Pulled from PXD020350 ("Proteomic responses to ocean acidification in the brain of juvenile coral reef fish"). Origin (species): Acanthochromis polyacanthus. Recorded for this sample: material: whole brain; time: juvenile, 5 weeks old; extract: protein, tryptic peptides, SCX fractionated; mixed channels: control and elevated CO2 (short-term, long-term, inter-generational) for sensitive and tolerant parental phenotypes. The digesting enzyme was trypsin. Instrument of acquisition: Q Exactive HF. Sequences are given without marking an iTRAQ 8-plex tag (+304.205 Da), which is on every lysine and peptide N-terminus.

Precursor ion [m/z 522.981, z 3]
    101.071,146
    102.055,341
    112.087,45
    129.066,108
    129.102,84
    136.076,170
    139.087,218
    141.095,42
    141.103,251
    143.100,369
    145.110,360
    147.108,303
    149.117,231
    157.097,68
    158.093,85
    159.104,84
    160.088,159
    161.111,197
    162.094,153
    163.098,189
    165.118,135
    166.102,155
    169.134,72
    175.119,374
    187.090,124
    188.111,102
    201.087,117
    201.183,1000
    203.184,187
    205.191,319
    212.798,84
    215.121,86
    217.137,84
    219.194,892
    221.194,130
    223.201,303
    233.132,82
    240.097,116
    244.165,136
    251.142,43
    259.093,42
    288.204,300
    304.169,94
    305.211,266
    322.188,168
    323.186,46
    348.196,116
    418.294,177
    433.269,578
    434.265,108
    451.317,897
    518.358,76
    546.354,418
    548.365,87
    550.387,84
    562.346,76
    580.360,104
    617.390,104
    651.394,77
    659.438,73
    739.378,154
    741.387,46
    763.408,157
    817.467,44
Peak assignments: y1 = 451.317, y2 = 550.387, b1 = 433.269, b2 = 546.354, b3 = 617.390, b5 = 817.467, a2 = 518.358, immonium Q = 101.071, immonium E = 102.055, tag ion = 305.211
Leading candidate: QLAAEEAVK (confident)
Modified residues: only the fixed ones
Molecular formula: C55[13C]14H119N17[15N]2O21
Monoisotopic mass: 1565.9238 Da
Intensity explained: 24%
Bonds covered: 6 of 8
Neutral mass: 1565.921 Da
Residues the ladder does not order: A4-E5, E6-A7